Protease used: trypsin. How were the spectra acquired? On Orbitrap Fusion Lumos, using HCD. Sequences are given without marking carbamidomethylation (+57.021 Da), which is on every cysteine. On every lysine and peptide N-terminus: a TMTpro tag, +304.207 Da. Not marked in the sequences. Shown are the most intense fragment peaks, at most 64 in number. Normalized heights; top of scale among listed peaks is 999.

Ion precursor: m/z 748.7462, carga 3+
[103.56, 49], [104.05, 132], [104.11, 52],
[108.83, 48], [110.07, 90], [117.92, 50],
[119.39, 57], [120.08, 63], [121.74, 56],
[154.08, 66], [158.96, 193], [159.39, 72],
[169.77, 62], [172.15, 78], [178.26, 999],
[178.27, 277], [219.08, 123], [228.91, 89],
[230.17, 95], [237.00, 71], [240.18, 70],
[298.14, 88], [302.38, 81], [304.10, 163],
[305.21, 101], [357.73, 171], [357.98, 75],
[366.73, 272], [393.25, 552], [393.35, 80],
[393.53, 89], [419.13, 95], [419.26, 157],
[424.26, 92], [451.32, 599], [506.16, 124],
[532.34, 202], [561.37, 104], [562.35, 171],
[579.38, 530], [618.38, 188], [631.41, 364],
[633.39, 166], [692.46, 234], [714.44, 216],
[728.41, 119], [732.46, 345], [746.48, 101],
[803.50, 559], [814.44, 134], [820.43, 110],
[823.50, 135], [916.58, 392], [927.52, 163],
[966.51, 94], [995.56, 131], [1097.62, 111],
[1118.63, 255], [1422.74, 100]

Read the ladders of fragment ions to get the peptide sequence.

Precursor m/z 748.7462 at 3+ works out to 2243.217 Da neutral mass.

Stepping through the y ions from the C-terminus, beginning from water plus a proton (19.018):
y1 451.32: +432.30 = K(+304.21)
y2 579.38: +128.06 = Q
y3 692.46: +113.08 = L/I
y4 823.50: +131.04 = M
y6 995.56: +172.06 = a gap that could be D + G
Gap from the last y ion to MH+: 1248.66 = an open gap

b ladder as read from the N-terminus, with a proton (1.007) as the base:
b1 419.26: +418.25 = N with the terminal +304.21
b2 532.34: +113.08 = L/I
b3 631.41: +99.07 = V
b4 732.46: +101.05 = T
b5 803.50: +71.04 = A
b6 916.58: +113.08 = L/I
b8 1118.63: +202.05 = a gap that could be D + S

Across the two ladders, b 1118.63 to the complement of y 995.56: 131.04 = M

Partial sequence: NLVTAL<gap 202.05>M<gap 172.06>MLQK. Leu and Ile weigh the same, so both are written L.

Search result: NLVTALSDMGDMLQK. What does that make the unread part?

202.05: SD, 202.059 by calculation
172.06: GD, 172.048 by calculation
Calculated mass 2243.215 Da; observed 2243.217 Da.

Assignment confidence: near certain
Peak annotations:
104.05 immonium M
304.10 internal-DMG
305.21 intact tag
419.13 internal-DMGD
419.26 b1
451.32 y1
532.34 b2
561.37 y2-H2O
562.35 y2-NH3
579.38 y2
631.41 b3
692.46 y3
714.44 b4-H2O
732.46 b4
803.50 b5
823.50 y4
916.58 b6
995.56 y6
1118.63 b8